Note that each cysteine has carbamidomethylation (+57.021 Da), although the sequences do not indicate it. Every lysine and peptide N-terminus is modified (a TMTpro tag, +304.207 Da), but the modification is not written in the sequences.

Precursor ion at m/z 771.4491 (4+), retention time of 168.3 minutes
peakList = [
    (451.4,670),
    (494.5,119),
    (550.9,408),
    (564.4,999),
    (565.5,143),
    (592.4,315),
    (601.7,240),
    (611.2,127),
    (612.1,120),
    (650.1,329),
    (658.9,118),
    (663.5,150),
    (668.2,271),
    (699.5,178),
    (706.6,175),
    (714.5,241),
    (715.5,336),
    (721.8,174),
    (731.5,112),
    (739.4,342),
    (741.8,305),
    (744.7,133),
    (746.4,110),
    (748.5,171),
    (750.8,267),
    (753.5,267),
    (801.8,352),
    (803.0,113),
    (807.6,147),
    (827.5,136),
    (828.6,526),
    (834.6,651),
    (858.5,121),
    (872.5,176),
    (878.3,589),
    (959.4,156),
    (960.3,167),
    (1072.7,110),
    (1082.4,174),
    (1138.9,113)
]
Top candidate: APVNTAELTDLLIQQNHIGSVIK
Confidence: 99%
Mods: only the fixed ones | Monoisotopic mass: 3081.7683 Da | Precursor error: -0.3 ppm | Cleavages seen: 9 of 22 | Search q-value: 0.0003 | Taxon: Homo sapiens
Peak identities:
- y1+, 451.4
- y2+, 564.4
- y2+ 13C, 565.5
- y3+, 663.5
- b11-H2O++, 706.6
- y10++, 714.5
- b11++, 715.5
- y4+, 750.8
- y5+, 807.6
- y12++, 827.5
- b13++, 828.6
- b6+, 858.5
- b17++, 1082.4
- b18++, 1138.9

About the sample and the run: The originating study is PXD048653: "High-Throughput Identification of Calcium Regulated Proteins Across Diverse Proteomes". Organism of origin: Homo sapiens. Sample details: strain: HEK293T; material: cell lysate, soluble fraction after heating; treatment: thermal gradient 42-62 °C (PISA); fraction: 2. Peptides were produced with trypsin as the protease. Measured on Orbitrap Eclipse (CID). MS2 resolution: low (0.5 m/z tolerance).